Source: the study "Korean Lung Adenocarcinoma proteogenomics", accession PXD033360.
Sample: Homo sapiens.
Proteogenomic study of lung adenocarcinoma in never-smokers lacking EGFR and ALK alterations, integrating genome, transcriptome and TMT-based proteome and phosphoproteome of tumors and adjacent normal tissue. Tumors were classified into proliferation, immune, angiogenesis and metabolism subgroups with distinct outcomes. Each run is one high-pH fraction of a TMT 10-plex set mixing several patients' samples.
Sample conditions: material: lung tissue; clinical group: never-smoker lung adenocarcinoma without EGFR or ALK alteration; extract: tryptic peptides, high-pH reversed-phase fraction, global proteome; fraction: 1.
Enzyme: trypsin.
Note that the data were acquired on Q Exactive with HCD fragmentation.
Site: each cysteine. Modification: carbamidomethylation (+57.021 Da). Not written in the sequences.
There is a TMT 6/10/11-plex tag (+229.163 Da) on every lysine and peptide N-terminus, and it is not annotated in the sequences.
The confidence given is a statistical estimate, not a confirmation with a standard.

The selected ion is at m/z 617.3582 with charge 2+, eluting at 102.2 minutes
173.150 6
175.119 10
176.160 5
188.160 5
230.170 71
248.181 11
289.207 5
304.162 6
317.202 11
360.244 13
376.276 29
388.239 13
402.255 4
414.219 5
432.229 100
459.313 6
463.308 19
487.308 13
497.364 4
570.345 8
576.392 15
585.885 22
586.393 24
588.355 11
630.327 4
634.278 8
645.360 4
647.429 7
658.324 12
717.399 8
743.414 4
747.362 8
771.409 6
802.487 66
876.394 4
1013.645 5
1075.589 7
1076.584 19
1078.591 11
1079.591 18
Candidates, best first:
#1 SDPELSK: near certain, 99%
Modifications: only the fixed ones | Calculated monoisotopic mass: 1232.7018 Da | Share of listed intensity explained: 57% | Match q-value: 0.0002 | From protein: Nipped-B-like protein (NIPBL, Q6KC79) | Measured neutral mass: 1232.702 Da
Peaks accounted for:
230.170 intact tag
289.207 a(1)
317.202 b(1)
376.276 y(1)
414.219 b(2)-H2O
432.229 b(2)
463.308 y(2)
576.392 y(3)
630.327 a(4)
658.324 b(4)
743.414 a(5)
771.409 b(5)
802.487 y(5)